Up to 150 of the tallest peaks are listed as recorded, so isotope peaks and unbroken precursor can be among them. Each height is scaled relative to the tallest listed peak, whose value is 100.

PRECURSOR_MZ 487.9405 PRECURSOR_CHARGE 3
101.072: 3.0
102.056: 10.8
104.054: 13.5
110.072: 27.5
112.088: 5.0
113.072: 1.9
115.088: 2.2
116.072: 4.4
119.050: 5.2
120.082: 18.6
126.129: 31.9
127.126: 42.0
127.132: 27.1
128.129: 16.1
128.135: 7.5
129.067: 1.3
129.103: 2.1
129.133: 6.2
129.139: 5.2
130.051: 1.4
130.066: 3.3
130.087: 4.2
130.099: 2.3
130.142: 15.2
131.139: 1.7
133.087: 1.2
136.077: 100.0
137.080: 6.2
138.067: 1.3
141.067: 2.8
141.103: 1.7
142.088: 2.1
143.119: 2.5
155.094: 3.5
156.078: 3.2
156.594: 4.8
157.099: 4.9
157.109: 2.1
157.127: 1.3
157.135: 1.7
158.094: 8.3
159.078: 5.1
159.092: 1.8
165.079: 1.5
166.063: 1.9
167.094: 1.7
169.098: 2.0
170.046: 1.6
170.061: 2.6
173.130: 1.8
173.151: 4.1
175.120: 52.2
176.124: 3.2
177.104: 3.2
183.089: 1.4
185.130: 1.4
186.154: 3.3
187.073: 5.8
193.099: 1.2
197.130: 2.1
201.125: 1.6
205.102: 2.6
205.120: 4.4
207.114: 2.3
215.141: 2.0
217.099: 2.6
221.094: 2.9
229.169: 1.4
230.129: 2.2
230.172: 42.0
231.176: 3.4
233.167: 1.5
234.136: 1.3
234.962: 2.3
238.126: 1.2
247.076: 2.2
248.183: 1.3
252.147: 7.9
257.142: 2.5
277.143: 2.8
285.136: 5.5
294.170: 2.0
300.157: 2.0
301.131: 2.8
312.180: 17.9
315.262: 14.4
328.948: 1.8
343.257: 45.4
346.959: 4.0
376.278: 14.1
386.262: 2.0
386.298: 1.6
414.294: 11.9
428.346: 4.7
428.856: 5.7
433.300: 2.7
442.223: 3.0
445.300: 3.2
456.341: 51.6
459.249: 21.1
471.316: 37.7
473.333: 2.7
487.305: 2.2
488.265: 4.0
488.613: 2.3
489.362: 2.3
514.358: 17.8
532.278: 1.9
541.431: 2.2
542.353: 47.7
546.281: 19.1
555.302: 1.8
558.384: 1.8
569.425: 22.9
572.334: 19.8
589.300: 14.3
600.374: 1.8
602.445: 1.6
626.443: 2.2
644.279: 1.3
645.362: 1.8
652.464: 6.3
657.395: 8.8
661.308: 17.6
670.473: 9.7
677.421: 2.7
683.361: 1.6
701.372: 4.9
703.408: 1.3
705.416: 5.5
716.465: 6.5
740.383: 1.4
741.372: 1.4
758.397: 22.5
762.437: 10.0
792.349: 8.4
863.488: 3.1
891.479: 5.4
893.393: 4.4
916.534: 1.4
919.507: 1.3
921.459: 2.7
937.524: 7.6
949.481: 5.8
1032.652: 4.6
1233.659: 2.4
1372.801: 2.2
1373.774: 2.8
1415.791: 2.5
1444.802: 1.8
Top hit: (+229.16)-LLITMDAYHR [firm]
Chemical formula: C63[13C]4H109N16[15N]O17S
Monoisotopic mass: 1460.8013 Da
Precursor error: -1.1 ppm
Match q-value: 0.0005
Protein's organism: Cupriavidus necator
Order not fixed by the main ion series: none
Labelled peaks: imm. M 104.05 | imm. H 110.07 | imm. R-NH3 112.09 | tag reporter 126.13 | tag reporter 127.13 | tag reporter 127.13 | tag reporter 128.13 | tag reporter 128.14 | tag reporter 129.13 | tag reporter 129.14 | tag reporter 130.14 | tag reporter 131.14 | imm. Y 136.08 | imm. Y isotope 137.08 | y2(2+) 156.59 | y1-H2O 157.11 | y1-NH3 158.09 | internal-DA-CO 159.08 | y1 175.12 | y1 isotope 176.12 | internal-DA 187.07 | internal-IT-H2O 197.13 | internal-IT 215.14 | cleaved tag 230.17 | cleaved tag isotope 231.18 | y3(2+) 238.13 | internal-MD 247.08 | y2-H2O 294.17 | internal-YH 301.13 | y2 312.18 | a1 315.26 | b1 343.26 | a2 428.35 | b2 456.34 | a3 541.43 | y4 546.28 | b3 569.43 | y5-NH3 644.28 | b4-H2O 652.46 | y5 661.31 | b4 670.47 | y6 792.35 | y7 893.39 | b6 916.53

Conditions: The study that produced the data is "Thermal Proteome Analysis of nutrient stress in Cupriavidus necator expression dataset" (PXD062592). The specimen is from Cupriavidus necator H16. Experimental condition: strain: H16; material: cells. Protein cleavage by trypsin. Spectra from Q Exactive. These are deconvoluted peaks, so an ion of higher charge, the precursor included, can appear at its 1+ m/z.